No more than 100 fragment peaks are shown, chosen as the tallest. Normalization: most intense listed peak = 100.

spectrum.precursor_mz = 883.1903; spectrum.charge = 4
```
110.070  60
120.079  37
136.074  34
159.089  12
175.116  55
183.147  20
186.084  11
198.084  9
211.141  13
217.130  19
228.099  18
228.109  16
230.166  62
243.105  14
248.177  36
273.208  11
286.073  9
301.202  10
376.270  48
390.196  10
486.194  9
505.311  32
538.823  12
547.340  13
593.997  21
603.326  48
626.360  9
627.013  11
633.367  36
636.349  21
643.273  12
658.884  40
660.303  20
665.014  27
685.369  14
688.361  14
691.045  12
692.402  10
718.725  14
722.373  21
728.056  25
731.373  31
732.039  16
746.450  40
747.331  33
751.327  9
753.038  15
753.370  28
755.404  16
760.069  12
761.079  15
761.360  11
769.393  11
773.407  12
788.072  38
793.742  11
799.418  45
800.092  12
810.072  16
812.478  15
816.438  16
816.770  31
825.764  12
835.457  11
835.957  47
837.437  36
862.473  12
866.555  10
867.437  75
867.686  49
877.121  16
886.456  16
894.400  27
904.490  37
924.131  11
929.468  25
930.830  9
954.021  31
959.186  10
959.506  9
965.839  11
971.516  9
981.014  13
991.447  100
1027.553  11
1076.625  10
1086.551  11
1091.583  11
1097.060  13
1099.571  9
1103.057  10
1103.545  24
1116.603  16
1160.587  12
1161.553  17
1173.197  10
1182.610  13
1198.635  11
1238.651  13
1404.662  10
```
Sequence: (tmt)-ALM(ox)EEFFRQGDK(tmt)EAELGLPFSPLC(cam)DR, good, 90%
Modified residues: a TMT 6/10/11-plex tag on the N-terminus, oxidation on M3, a TMT 6/10/11-plex tag on K12 and carbamidomethylation on C24; Formula: C151[13C]8H247N37[15N]2O47S2; Monoisotopic mass: 3528.7787 Da; Share of listed intensity explained: 20%; Bond coverage: 8 of 25; Protein: Dual specificity calcium/calmodulin-dependent 3',5'-cyclic nucleotide phosphodiesterase 1B (Pde1b, Q01065); Position in protein: 386-411; Taxon: Mus musculus; Neutral mass: 3528.732 Da; Residues whose order the peaks leave open: L2-D11, K12-L16, G17-L18, P22-D25
Fragment annotation: 175.116 [y1] | 660.303 [y5] | 747.331 [y6] | 894.400 [y7] | 991.447 [y8] | 1161.553 [y10] | 981.014 [y15(2+)] | 301.202 [b1] | 643.273 [y5-NH3] | 626.360 [b4-CH4SO] | 755.404 [b5-CH4SO] | 273.208 [a1] | 120.079 [immonium F] | 230.166 [tag ion]

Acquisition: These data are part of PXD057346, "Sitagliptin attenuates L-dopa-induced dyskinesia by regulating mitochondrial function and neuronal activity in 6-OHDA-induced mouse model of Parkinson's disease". Species: Mus musculus. Experimental condition: run type: fraction series; material: striatum; mixed conditions: vehicle + L-dopa and sitagliptin + L-dopa; fraction: fraction 05. The proteins underwent trypsin digestion. Instrument used: Orbitrap Exploris 240. Fragmentation used: HCD.